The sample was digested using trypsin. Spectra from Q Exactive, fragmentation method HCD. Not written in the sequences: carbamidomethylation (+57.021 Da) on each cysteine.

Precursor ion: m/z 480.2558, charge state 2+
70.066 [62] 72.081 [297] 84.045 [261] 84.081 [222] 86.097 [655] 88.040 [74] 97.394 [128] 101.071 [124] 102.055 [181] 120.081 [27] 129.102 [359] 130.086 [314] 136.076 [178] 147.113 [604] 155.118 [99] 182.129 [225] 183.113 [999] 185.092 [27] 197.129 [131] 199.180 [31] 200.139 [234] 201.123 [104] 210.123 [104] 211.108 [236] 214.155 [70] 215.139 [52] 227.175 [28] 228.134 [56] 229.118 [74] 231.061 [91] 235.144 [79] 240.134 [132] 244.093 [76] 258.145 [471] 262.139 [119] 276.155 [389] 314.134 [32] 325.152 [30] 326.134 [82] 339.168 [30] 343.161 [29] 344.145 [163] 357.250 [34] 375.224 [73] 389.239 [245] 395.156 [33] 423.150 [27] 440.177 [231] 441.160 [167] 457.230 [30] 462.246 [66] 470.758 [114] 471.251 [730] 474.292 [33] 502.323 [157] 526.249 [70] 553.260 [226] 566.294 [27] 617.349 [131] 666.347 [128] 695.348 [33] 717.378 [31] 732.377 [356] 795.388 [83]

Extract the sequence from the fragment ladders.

Precursor m/z 480.2558 at 2+ works out to 958.497 Da neutral mass.

y ladder from the C-terminus, baseline water + proton = 19.018:
y1 147.113: +128.095 = K
y2 276.155: +129.042 = E
y3 389.239: +113.084 = L/I
y4 502.323: +113.084 = L/I
y5 617.349: +115.026 = D
y6 732.377: +115.028 = D
Delta mass, final y ion to intact peptide (MH+): 227.13 = a gap that could be A + R, or L/I + N, or Q + V

b series, read from the N-terminus, beginning at a proton (1.007):
b2 228.134: +227.127 = a gap that could be A + R, or L/I + N, or Q + V
b3 343.161: +115.027 = D

These steps get as far as <227.127>DDLLEK, leaving the gaps open. Any L could be I.

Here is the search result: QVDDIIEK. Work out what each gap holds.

Gap 227.127 -> QV (227.127)
Peptide mass: 958.497 Da (calculated).

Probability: 99%
Peak assignments: 72.08 (immonium V) | 84.05 (immonium E-H2O) | 84.08 (immonium K-NH3) | 86.10 (immonium L/I) | 88.04 (immonium D) | 101.07 (a1) | 102.06 (immonium E) | 129.10 (y1-H2O) | 130.09 (y1-NH3) | 147.11 (y1) | 199.18 (internal II-CO) | 200.14 (a2) | 201.12 (internal DI-CO) | 210.12 (b2-H2O) | 211.11 (b2-NH3) | 227.18 (internal II) | 228.13 (b2) | 229.12 (internal DI) | 231.06 (internal DD) | 258.15 (y2-H2O) | 276.16 (y2) | 325.15 (b3-H2O) | 326.13 (b3-NH3) | 343.16 (b3) | 344.15 (internal DDI) | 389.24 (y3) | 440.18 (b4-H2O) | 441.16 (b4-NH3) | 457.23 (internal DDII) | 471.25 (prec-H2O++) | 502.32 (y4) | 553.26 (b5-H2O) | 617.35 (y5) | 666.35 (b6-H2O) | 732.38 (y6) | 795.39 (b7-H2O)